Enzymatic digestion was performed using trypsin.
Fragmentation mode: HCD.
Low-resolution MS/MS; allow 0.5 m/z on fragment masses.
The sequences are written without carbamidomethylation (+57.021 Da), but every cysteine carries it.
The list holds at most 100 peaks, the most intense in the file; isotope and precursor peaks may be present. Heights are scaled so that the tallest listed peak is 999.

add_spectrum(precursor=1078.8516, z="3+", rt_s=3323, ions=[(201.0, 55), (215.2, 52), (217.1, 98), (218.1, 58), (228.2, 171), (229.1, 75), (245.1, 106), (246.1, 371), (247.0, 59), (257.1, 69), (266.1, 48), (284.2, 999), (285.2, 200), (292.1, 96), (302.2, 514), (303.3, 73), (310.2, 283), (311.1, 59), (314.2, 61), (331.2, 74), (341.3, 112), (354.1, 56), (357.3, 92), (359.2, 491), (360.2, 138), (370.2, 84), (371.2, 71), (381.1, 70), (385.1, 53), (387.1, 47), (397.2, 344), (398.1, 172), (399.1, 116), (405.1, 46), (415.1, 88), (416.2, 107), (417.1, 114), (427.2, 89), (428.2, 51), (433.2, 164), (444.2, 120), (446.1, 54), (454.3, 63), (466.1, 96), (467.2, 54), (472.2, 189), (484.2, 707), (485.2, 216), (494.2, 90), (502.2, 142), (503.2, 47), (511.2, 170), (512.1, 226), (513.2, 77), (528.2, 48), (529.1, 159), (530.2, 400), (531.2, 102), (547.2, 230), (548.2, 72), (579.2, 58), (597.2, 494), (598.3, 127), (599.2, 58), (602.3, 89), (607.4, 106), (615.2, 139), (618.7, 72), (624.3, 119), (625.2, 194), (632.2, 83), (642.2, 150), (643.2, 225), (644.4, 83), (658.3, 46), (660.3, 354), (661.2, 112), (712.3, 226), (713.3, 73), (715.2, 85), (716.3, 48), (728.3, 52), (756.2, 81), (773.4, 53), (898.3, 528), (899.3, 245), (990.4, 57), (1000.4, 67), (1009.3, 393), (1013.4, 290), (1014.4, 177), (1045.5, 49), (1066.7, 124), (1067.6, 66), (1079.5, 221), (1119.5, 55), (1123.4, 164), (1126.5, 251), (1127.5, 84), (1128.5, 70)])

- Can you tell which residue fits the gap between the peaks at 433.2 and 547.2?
  The distance between the peaks is 114.0, which fits the residue mass of asparagine (N), 114.0.

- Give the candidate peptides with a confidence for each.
  STIMNIIGCLDRPTSGTYQLDGEDISSYK
Match confidence: firm, 98%
Alternative assignments: none in contention

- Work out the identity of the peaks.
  {"284.2": "b3-H2O", "484.2": "y4", "898.3": "y8", "302.2": "b3", "597.2": "y5", "530.2": "b5-NH3", "1009.3": "y18²⁺", "660.3": "b6", "397.2": "y3", "1013.4": "y9", "310.2": "y2", "1126.5": "y10", "899.3": "y8+i", "547.2": "b5", "712.3": "y6", "485.2": "y4+i", "1014.4": "y9+i", "433.2": "b4", "598.3": "y5+i", "1066.7": "y19²⁺", "661.2": "b6+i", "531.2": "b5-NH3+i", "415.1": "b4-H2O", "1127.5": "y10+i", "713.3": "y6+i", "548.2": "b5+i", "579.2": "y5-H2O", "990.4": "b9", "773.4": "b7", "405.1": "a4"}

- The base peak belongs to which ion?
  That's b3-H2O at m/z 284.2, in other words the first 3 residues (STI), charge 1+ after loss of water.

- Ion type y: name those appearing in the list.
  y2, y3, y4, y5, y6, y8, y9, y10, y18 and y19.

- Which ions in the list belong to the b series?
  b3, b4, b5, b6, b7 and b9.